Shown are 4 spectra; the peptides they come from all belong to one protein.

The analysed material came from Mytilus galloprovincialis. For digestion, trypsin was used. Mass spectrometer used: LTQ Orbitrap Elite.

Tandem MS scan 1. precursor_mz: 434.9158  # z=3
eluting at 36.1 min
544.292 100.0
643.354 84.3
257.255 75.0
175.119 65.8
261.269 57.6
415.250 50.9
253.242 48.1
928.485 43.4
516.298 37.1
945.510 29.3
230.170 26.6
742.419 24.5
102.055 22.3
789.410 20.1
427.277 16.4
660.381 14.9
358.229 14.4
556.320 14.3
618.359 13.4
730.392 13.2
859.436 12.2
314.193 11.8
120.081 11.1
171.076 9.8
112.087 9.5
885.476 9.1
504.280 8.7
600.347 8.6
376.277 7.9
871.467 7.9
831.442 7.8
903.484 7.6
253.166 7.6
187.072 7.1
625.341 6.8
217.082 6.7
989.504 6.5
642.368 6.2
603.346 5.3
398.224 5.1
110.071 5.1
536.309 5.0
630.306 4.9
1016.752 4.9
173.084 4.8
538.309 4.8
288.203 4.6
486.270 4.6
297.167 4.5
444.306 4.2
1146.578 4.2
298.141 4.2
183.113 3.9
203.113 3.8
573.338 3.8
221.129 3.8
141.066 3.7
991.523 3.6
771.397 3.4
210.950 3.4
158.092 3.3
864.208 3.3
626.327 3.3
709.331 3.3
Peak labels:
ion	m/z
y1 +R	175.119
y3 +IR	444.306
y5 +SE	660.381
y8 +GEV	945.510
b1 +[+229.1629]-Q	358.229
b2 +G	415.250
b3 +E	544.292
b4 +V	643.354
b5 +S	730.392
b6 +E	859.436
y1-NH3	158.092
y2-NH3	314.193
y3-NH3	427.277
y4-NH3	556.320
y5-H2O	642.368
y6-NH3	742.419
y7-NH3	871.467
y8-NH3	928.485
b2-NH3	398.224
a3	516.298
a6	831.442
int GE	187.072
int SE	217.082
int SEIR	486.270
Imm-E	102.055
Imm-R-NH3	112.087
cleaved tag	230.170
Call: [+229.1629]-QGEVSEIRR
Assignment confidence: 99%
Other contenders: none

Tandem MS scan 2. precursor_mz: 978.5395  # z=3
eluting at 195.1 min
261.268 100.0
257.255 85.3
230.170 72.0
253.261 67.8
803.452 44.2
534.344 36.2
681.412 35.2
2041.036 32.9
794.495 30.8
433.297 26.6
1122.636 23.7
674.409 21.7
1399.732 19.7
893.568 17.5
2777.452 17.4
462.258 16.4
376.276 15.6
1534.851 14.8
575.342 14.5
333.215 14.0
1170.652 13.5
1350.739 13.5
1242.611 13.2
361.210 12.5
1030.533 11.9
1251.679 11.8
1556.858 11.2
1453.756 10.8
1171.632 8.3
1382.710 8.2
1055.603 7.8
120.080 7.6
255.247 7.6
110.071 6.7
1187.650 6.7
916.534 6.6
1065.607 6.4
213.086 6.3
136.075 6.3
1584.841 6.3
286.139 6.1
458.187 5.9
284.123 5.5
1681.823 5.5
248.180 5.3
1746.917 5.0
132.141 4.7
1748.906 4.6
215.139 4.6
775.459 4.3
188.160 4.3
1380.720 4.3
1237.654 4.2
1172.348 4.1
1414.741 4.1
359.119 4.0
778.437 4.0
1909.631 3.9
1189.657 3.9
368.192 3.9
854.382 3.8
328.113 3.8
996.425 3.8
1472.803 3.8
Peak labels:
ion	m/z
y1 +K[+229.1629]	376.276
y2 +G	433.297
y3 +T	534.344
y4 +F	681.412
y5 +L	794.495
y6 +V	893.568
y8 +GD	1065.607
y9 +G	1122.636
y10 +E	1251.679
y11 +V	1350.739
y13 +AI	1534.851
b1 +[+229.1629]-M	361.210
b2 +T	462.258
b3 +I	575.342
b4 +V	674.409
b5 +E	803.452
b6 +I	916.534
b8 +RD	1187.650
b10 +PD	1399.732
b17	2041.036
y20-NH3++	1171.632
b7-NH3	1055.603
b10-NH3	1382.710
b11-NH3	1453.756
a1	333.215
a5	775.459
int DP	213.086
int TI	215.139
int PDA	284.123
int VEG	286.139
int DPD	328.113
int EGGD	359.119
Imm-F	120.080
cleaved tag	230.170
Call: [+229.1629]-MTIVEIRDPDAIVEGGDVLFTGK[+229.1629]
Assignment confidence: 99%
Other contenders: none

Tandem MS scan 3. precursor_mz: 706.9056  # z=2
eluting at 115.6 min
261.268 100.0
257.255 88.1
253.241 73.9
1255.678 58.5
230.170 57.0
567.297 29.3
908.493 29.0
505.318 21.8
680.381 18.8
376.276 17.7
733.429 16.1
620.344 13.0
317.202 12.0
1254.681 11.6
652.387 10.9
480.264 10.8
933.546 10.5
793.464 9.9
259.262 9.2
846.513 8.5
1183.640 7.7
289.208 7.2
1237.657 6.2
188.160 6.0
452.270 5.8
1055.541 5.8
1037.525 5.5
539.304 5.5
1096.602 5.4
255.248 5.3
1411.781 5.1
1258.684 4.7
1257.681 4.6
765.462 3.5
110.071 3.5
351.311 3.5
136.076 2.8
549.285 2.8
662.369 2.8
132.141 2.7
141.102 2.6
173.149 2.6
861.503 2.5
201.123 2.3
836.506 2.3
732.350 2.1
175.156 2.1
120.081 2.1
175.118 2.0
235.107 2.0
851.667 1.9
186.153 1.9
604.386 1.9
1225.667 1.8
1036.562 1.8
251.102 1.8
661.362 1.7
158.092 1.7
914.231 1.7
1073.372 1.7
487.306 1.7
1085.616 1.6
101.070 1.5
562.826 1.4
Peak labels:
ion	m/z
y1 +K[+229.1629]	376.276
y2 +E	505.318
y3 +D	620.344
y4 +L	733.429
y5 +I	846.513
y6 +S	933.546
y7 +Y	1096.602
b1 +[+229.1629]-S	317.202
b2 +Y	480.264
b3 +S	567.297
b4 +I	680.381
b5 +L	793.464
b6 +D	908.493
y2-H2O	487.306
b3-H2O	549.285
b4-H2O	662.369
a1	289.208
a2	452.270
a3	539.304
a4	652.387
Imm-Y	136.076
cleaved tag	230.170
Call: [+229.1629]-SYSILDEK[+229.1629]
Assignment confidence: 99%
Other contenders: none

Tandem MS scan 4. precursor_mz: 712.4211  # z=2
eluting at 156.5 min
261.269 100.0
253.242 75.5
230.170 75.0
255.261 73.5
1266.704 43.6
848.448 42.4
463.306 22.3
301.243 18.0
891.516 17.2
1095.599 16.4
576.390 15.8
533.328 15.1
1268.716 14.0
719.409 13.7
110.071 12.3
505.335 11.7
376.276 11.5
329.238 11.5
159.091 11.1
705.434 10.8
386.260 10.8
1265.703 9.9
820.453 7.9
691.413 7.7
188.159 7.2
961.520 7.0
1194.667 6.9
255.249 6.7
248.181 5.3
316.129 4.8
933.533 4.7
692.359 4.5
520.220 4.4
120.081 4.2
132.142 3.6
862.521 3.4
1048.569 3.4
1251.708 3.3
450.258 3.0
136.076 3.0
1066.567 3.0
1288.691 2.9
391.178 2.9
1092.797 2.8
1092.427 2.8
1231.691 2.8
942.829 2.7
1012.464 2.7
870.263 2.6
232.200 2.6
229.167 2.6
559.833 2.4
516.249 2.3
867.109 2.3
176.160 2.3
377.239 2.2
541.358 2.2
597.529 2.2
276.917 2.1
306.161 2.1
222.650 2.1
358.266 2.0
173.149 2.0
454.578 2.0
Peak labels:
ion	m/z
y1 +K[+229.1629]	376.276
y2 +S	463.306
y3 +I	576.390
y4 +E	705.434
y5 +W	891.516
y7 +GF	1095.599
b1 +[+229.1629]-V	329.238
b2 +G	386.260
b3 +F	533.328
b4 +W	719.409
b5 +E	848.448
b7 +IS	1048.569
a1	301.243
a2	358.266
a3	505.335
a4	691.413
a5	820.453
int GFW	391.178
int WEIS	516.249
int GFWE	520.220
Imm-F	120.081
Imm-W	159.091
cleaved tag	230.170
Call: [+229.1629]-VGFWEISK[+229.1629]
Assignment confidence: 99%
Other contenders: none

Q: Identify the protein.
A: Dimethylargininase (MGAL_10B057303, A0A8B6D255).

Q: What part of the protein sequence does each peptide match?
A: QGEVSEIRR (97-105), MTIVEIRDPDAIVEGGDVLFTGK (113-135), SYSILDEK (242-249), VGFWEISK (257-264).

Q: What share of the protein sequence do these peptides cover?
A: 16% (48 of 303 residues).